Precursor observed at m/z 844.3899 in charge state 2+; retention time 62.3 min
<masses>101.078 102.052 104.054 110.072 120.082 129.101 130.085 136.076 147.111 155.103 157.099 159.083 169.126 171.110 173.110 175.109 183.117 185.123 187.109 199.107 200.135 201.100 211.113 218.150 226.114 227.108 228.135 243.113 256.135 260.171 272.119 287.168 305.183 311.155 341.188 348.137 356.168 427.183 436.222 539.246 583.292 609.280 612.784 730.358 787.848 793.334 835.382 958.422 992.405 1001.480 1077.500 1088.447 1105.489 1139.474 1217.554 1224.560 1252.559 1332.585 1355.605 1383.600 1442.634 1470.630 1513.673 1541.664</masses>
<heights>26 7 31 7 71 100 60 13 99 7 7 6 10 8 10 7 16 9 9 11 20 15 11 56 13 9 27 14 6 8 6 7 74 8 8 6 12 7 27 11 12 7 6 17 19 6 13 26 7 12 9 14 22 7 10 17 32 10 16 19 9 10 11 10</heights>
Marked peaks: 147.111 y1 +K, 218.150 y2 +A, 305.183 y3 +S, 436.222 y4 +M, 583.292 y5 +F, 730.358 y6 +F, 1001.480 y8 +RD, 1217.554 y10 +TD, 609.280 y10 2+, 1332.585 y11 +D, 787.848 y13 2+ +NQ, 228.135 b2 +IN, 958.422 b8, 1105.489 b9 +F, 1252.559 b10 +F, 1383.600 b11 +M, 1470.630 b12 +S, 1541.664 b13 +A, 129.101 y1-H2O, 130.085 y1-NH3, 287.168 y3-H2O, 1442.634 y12-H2O, 1077.500 a9, 1224.560 a10, 1355.605 a11, 1513.673 a13, 835.382 precursor-H2O 2+, 104.054 M immonium, 120.082 F immonium
Proposed sequence: INQDTDRDFFMSAK
Est. probability: 99%
Molecular formula: C72H110N20O25S; Precursor error: -1.1 ppm; Intensity explained: 71%; Cleavages seen: 11 of 13; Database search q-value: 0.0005; Observed mass: 1686.765 Da

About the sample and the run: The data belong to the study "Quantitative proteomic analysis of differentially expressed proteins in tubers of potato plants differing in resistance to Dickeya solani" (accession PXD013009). Source species: Solanum tuberosum. Sample details: material: tuber tissue. The enzyme used for digestion was trypsin. What were the spectra measured on? Q Exactive.